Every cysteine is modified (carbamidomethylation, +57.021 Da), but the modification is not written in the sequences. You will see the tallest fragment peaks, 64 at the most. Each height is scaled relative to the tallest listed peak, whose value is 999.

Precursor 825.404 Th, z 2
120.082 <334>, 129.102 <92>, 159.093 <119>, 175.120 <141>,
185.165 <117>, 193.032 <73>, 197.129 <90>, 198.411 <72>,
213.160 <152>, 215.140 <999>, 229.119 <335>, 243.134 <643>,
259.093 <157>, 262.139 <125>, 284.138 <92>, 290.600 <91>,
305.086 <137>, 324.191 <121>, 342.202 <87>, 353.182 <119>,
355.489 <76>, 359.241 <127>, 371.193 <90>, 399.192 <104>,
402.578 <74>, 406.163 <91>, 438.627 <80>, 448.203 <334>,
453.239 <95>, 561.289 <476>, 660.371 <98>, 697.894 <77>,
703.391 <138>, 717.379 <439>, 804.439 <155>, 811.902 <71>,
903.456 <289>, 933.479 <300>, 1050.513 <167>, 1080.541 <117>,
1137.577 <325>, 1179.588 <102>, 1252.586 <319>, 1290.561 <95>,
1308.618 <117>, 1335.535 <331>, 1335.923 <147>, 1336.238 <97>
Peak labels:
| m/z | ion |
|---|---|
| 262.139 | y2 +DK |
| 448.203 | y4 +GE |
| 561.289 | y5 +I |
| 717.379 | y7 +GV |
| 903.456 | y8 +W |
| 1050.513 | y9 +F |
| 1179.588 | y10 +E |
| 1308.618 | y11 +E |
| 243.134 | b2 +EI |
| 342.202 | b3 +V |
| 129.102 | y1-H2O |
| 324.191 | b3-H2O |
| 453.239 | b4-H2O |
| 215.140 | a2 |
| 185.165 | internal IV-CO |
| 213.160 | internal IV |
| 229.119 | internal VE |
| 259.093 | internal EE |
| 406.163 | internal EEF |
| 120.082 | immonium F |
| 159.093 | immonium W |
Match: EIVEEFWGVIGEDK, probability 99%
Calculated mass: 1648.7985 Da
Share of listed intensity explained: 60%
Protein match: Inositol-1-monophosphatase (SMACR_00999, A0A8S8ZN28)
Order not fixed by the main ion series: E1-I2, G8-V9, G11-E12, D13-K14

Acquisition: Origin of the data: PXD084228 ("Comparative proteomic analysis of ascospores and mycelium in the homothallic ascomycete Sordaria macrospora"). The sample material stems from Sordaria macrospora. Conditions of this sample: genotype: wild type; medium: SWG medium. Protein cleavage by trypsin. Instrument = Q Exactive HF; fragmentation = HCD.